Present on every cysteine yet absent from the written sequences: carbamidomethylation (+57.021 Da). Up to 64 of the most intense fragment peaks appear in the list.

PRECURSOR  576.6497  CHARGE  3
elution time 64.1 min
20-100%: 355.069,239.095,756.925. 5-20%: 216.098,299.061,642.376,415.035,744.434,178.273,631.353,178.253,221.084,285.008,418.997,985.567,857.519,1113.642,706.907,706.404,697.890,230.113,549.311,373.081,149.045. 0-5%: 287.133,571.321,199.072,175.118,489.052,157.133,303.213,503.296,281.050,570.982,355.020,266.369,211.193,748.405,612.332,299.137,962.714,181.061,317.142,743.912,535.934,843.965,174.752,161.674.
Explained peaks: y1 = 175.118, b2-NH3 = 199.072, b2 = 216.098, internal TQG = 287.133, b3-H2O = 299.137, y2 = 303.213, b3 = 317.142, y4 = 503.296, parent-NH3(3+) = 570.982, parent-NH3(3+)+i = 571.321, y5 = 631.353, y11(2+) = 642.376, y12-NH3(2+) = 697.890, y12(2+) = 706.404, y12(2+)+i = 706.907, y6 = 744.434, y13-NH3(2+) = 748.405, y13(2+) = 756.925, y7 = 857.519, y8 = 985.567, y9 = 1113.642
Assignment: SQTQGIQQLLQAEKR 99%
Modifications: none | Calculated mass: 1726.9326 Da | Mass error: -3.1 ppm | Intensity explained: 37% | Bonds covered: 11 of 14 | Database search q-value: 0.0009 | Organism: Mus musculus | Residues whose order the peaks leave open: S1-Q2, G5-I6, A12-E13

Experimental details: The sample derives from Mus musculus. Experimental condition: material: brain; time: adult; extract: 80S ribosome (monosome) proteins. Protease used: trypsin. Recorded with HCD fragmentation (instrument: Orbitrap Fusion Lumos).